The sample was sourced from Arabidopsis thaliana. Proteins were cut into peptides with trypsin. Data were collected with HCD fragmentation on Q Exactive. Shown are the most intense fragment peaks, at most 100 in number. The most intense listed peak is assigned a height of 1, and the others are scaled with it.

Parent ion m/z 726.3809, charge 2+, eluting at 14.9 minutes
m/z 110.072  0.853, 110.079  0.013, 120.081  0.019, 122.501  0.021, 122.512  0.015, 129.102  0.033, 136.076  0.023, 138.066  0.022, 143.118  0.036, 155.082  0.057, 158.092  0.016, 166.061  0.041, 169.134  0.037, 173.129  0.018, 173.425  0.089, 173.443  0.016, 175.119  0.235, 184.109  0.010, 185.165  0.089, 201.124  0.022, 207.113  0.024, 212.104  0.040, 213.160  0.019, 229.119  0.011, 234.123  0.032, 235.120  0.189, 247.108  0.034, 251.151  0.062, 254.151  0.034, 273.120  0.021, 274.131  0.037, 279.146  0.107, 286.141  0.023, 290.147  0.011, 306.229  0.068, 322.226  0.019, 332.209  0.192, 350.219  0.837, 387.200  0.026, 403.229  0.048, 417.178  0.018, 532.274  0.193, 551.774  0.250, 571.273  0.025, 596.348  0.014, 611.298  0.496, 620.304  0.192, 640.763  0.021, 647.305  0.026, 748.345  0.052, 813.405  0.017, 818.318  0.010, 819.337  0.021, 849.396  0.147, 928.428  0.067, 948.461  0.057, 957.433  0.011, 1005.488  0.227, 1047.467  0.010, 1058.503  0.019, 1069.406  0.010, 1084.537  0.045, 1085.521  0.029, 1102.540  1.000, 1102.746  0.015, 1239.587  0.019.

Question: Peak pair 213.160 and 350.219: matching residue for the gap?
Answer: The observed gap, 137.059, agrees with the residue mass of histidine (H), 137.059.

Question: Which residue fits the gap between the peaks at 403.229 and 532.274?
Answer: The gap amounts to 129.045; the matching residue is glutamate (E) at residue mass 129.043.

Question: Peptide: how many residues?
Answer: Its length is 13 residues.

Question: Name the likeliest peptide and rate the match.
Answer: VIHPGVTTDEIDR 99%

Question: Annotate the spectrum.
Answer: immonium H at 110.07; PG internal at 155.08; y1-NH3 at 158.09; VT-CO internal at 173.13; y1 at 175.12; a2 at 185.17; VT internal at 201.12; b2 at 213.16; ID internal at 229.12; HP internal at 235.12; IH internal at 251.15; PGV internal at 254.15; y2-NH3 at 273.12; y2 at 290.15; a3 at 322.23; b3-H2O at 332.21; b3 at 350.22; y3 at 403.23; y4 at 532.27; y10++ at 551.77; PGVTTD internal at 571.27; y11-H2O++ at 611.30; y11++ at 620.30; y5 at 647.31; y6 at 748.35; y7 at 849.40; y8 at 948.46; y9 at 1005.49; y10-H2O at 1084.54; y10-NH3 at 1085.52; y10 at 1102.54

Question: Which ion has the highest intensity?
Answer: m/z 1102.540 is assigned as y10, that is, the last 10 residues (PGVTTDEIDR), charge 1+.

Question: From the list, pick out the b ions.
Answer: b2 and b3.